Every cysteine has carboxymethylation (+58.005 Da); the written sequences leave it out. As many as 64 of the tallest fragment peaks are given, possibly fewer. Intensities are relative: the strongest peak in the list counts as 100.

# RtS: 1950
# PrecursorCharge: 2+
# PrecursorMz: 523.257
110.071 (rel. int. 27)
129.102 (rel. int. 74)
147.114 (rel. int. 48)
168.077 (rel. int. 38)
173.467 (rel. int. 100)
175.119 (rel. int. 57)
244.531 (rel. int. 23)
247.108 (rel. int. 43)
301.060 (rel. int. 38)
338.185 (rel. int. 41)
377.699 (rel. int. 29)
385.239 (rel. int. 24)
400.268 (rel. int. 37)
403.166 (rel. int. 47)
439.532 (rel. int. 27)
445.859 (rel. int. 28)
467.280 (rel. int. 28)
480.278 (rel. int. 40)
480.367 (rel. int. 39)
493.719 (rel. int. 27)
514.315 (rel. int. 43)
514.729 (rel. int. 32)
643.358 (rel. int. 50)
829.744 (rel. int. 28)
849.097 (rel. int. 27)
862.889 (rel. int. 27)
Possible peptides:
  [-17.0265]-QYQENPRK (99%)
Modifications: cyclisation to pyroglutamate on the N-terminus | Monoisotopic mass: 1044.4989 Da | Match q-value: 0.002 | Protein match: Serine/threonine-protein kinase VRK2 (VRK2, Q86Y07) | Organism: Homo sapiens
Peak assignments: y1-H2O = 129.102, y5 = 643.358, y1 = 147.114, b3 = 403.166, a2 = 247.108, y4 = 514.315, y3 = 400.268, y6-NH3^2+ = 377.699

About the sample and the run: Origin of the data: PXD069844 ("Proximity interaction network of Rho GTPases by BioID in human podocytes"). In terms of species, the sample is from Homo sapiens. Sample details: material: immortalized podocytes, streptavidin pulldown; treatment: BioID bait Cdc42; genotype: wild type. Enzymatic digestion was performed using trypsin. Mass spectrometer: Orbitrap Fusion.